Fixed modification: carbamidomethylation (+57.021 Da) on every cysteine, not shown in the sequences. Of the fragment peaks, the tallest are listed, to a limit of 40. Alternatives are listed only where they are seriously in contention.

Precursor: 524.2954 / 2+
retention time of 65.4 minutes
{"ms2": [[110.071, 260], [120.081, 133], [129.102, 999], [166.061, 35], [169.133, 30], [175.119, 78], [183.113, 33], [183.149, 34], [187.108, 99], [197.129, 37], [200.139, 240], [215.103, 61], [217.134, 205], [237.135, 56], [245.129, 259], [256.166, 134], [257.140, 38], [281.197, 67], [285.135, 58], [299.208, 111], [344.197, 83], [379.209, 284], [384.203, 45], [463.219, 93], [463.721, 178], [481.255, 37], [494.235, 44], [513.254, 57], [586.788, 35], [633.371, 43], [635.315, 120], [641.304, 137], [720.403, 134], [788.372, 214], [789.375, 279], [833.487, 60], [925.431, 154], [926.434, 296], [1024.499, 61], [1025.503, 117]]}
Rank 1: DVISFTIPR [fairly high, 90%]
Modified residues: none
Precursor error: +0.2 ppm
Bond coverage: 4 of 8
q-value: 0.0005
Identified fragments: 120.081 Imm-F, 175.119 y1, 187.108 a2, 215.103 b2, 633.371 y5, 720.403 y6, 833.487 y7
Another precursor seems to contribute: AKVPFVHFFDGFR, charge 3, m/z 522.95; its peaks: 200.139 b2, 299.208 b3, 379.209 y3, 494.235 y4, 641.304 y5, 788.372 y6, 925.431 y7, 1024.499 y8

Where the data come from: Enzymatic digestion was performed using trypsin. Instrument: Orbitrap Exploris 480, HCD.